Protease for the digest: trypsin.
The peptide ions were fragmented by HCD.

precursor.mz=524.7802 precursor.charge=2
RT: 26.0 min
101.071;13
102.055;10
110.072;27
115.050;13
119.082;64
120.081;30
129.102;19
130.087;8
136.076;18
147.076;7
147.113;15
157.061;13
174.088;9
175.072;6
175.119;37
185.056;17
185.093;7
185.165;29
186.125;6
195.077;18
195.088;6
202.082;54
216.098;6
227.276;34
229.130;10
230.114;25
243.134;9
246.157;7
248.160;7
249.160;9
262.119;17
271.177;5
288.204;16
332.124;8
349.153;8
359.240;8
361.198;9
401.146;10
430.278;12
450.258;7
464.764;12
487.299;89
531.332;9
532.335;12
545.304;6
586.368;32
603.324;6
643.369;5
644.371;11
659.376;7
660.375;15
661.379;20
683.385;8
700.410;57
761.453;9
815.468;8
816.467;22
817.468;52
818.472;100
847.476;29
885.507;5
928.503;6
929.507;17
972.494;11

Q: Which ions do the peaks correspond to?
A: 175.119 [y1], 246.157 [y2], 359.240 [y3], 430.278 [y4], 487.299 [y5], 586.368 [y6], 700.410 [y7], 847.476 [y8], 202.082 [b2], 349.153 [b3], 229.130 [y2-NH3], 683.385 [y7-NH3], 185.056 [b2-NH3], 332.124 [b3-NH3], 174.088 [a2], 120.081 [imm(F)]

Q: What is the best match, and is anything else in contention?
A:
1. SNFNVGAIAR: 0.99

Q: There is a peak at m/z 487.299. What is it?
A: You are looking at y5 at m/z 487.299, which corresponds to the last 5 residues (GAIAR), charge 1+.

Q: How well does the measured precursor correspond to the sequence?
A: Error in ppm: -0.3 (calculated m/z 524.7803).